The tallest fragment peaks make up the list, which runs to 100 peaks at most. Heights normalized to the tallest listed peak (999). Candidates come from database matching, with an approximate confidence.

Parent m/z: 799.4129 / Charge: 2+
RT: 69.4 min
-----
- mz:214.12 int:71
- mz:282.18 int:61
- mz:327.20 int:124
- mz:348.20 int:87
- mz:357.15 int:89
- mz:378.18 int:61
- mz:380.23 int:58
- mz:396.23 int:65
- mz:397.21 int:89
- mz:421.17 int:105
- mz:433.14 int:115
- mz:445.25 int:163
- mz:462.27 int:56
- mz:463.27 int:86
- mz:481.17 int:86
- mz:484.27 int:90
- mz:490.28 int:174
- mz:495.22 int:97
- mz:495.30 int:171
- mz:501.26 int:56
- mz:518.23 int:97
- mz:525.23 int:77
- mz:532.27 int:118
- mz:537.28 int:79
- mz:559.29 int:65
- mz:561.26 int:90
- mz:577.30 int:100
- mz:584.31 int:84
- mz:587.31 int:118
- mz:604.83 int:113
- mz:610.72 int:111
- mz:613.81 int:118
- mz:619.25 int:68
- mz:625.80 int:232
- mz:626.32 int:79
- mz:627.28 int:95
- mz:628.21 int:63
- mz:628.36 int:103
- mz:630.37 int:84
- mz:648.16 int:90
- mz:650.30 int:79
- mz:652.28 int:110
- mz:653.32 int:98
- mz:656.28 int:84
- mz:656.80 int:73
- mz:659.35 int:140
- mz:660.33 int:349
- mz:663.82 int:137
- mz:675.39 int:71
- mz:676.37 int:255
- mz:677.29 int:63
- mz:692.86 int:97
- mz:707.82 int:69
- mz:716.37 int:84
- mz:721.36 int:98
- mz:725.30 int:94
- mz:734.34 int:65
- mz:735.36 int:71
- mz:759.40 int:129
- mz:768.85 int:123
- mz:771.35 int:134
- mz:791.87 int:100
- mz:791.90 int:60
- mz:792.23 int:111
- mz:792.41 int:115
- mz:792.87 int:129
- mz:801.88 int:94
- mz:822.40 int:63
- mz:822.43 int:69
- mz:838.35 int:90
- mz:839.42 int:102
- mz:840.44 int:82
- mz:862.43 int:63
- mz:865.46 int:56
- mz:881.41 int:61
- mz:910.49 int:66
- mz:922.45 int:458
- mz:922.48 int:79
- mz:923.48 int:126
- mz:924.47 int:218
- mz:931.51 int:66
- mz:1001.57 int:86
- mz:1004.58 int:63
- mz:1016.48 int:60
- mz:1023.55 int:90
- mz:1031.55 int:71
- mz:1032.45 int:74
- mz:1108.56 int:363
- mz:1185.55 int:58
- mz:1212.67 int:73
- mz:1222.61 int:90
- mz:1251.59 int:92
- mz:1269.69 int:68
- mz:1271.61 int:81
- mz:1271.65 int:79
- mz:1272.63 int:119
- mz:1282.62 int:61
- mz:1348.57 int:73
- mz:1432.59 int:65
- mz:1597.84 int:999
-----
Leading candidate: VNLYSVYVQDEIR [firm, 99%]
Precursor mass error: -2.2 ppm; Source protein: TonB-dependent transporter Oar-like beta-barrel domain-containing protein (Fjoh_3920, A5FCY5); Location: 557-569; Protein's organism: Flavobacterium johnsoniae; Observed mass: 1596.811 Da
Fragment assignments: 922.45 y7, 1108.56 y9, 660.33 y5, 676.37 b6, 659.35 b6-NH3, 759.40 y6, 327.20 b3, 532.27 y4, 839.42 b7, 577.30 b5, 692.86 y11²⁺, 1271.61 y10, 214.12 b2, 559.29 b5-H2O, 822.40 b7-NH3

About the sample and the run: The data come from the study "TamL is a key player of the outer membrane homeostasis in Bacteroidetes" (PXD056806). Organism: Flavobacterium johnsoniae. The sample: medium: CYE medium. Peptides were produced with trypsin as the protease. Spectra from timsTOF Pro.